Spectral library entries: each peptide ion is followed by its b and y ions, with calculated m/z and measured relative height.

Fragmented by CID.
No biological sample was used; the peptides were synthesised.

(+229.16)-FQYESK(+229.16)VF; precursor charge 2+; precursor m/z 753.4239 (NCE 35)
377.239 18 b1
419.747 1 y5 2+
501.279 2 y6 2+
505.297 20 b2
621.350 100 b6 2+
668.361 10 b3
670.884 56 b7 2+
709.445 32 y4
797.403 24 b4
838.487 16 y5
884.435 6 b5
1001.551 24 y6
1129.609 18 y7

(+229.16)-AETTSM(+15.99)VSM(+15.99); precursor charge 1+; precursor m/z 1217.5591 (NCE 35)
430.250 10 b2
531.298 10 b3
632.345 18 b4
719.377 20 b5
788.316 2 y7
866.413 41 b6
917.359 3 y8
965.481 100 b7
1052.513 58 b8

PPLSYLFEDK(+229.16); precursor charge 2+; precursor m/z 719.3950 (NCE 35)
308.197 15 b3
376.276 100 y1
395.229 16 b4
440.753 5 y5 2+
491.303 39 y2
522.284 6 y6 2+
558.292 13 b5
565.800 6 y7 2+
620.345 67 y3
622.342 10 y8 2+
670.869 92 y9 2+
671.376 67 b6
767.414 79 y4
818.445 8 b7
880.498 51 y5
947.487 15 b8
1043.561 25 y6
1062.514 42 b9
1130.593 24 y7
1243.677 7 y8
1340.730 6 y9

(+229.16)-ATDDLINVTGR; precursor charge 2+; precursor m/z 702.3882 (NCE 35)
232.140 2 y2
273.653 7 y5 2+
301.207 11 b1
333.188 3 y3
402.255 6 b2
432.257 9 y4
501.764 1 y9 2+
517.282 76 b3
546.299 9 y5
632.309 100 b4
659.383 9 y6
745.393 30 b5
772.468 91 y7
858.477 22 b6
887.495 59 y8
972.520 19 b7
1002.521 8 y9
1071.588 13 b8
1103.569 16 y10
1172.636 4 b9
1229.657 7 b10

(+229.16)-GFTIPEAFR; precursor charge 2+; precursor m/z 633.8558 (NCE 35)
287.192 11 b1
322.187 3 y2
393.224 83 y3
417.229 4 y7 2+
434.260 19 b2
522.267 2 y4
535.308 55 b3
619.320 49 y5
648.392 100 b4
732.404 15 y6
745.445 2 b5
833.452 28 y7
874.487 93 b6
945.524 37 b7
980.520 16 y8
1092.593 25 b8

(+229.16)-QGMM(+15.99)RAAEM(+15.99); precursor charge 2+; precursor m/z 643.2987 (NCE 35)
295.096 2 y2
358.229 11 b1
366.133 2 y3
415.250 3 b2
425.217 8 b5 2+
437.170 1 y4
460.736 2 b6 2+
464.688 3 y8 2+
496.254 8 b7 2+
546.291 12 b3
560.776 100 b8 2+
593.271 6 y5
693.326 3 b4
740.307 1 y6
849.427 1 b5
871.347 2 y7
920.464 1 b6
928.369 13 y8
991.501 3 b7
1120.544 2 b8

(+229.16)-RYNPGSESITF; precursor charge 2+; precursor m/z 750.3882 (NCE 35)
267.134 10 y2
386.271 5 b1
409.230 2 b5 2+
452.746 3 b6 2+
517.267 13 b7 2+
549.335 3 b2
560.783 21 b8 2+
617.325 82 b9 2+
663.378 28 b3
667.849 100 b10 2+
817.452 3 b5
837.399 12 y8
904.484 2 b6
1033.526 5 b7
1120.558 7 b8
1233.642 7 b9

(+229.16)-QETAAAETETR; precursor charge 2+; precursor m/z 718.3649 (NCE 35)
276.167 60 y2
358.229 26 b1
405.209 3 y3
487.271 40 b2
506.257 63 y4
539.754 6 y10 2+
588.319 26 b3
635.299 14 y5
659.356 49 b4
706.337 34 y6
730.393 34 b5
777.374 20 y7
801.430 46 b6
848.411 20 y8
930.473 100 b7
949.458 49 y9
1031.521 14 b8
1078.501 40 y10
1160.563 71 b9
1261.611 14 b10

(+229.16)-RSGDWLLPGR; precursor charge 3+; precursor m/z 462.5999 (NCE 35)
175.119 2 y1
265.666 2 b3 2+
323.180 100 b4 2+
329.193 11 y3
416.219 6 b5 2+
442.277 9 y4
472.761 6 b6 2+
473.303 2 b2
529.303 17 b7 2+
530.325 1 b3
555.361 4 y5
606.340 5 b9 2+
741.441 31 y6

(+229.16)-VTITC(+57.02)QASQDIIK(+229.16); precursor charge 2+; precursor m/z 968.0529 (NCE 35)
329.239 21 b1
376.276 61 y1
430.286 31 b2
489.360 33 y2
502.303 2 y7 2+
543.370 32 b3
602.444 97 y3
644.418 30 b4
646.348 3 y9 2+
696.871 1 y10 2+
717.471 27 y4
803.937 2 y12 2+
804.449 20 b5
845.529 14 y5
932.507 92 b6
1003.599 86 y7
1090.576 17 b8
1131.657 17 y8
1218.635 15 b9
1291.688 38 y9
1333.662 100 b10
1392.735 65 y10
1446.746 34 b11
1505.819 19 y11
1559.830 40 b12
1606.867 41 y12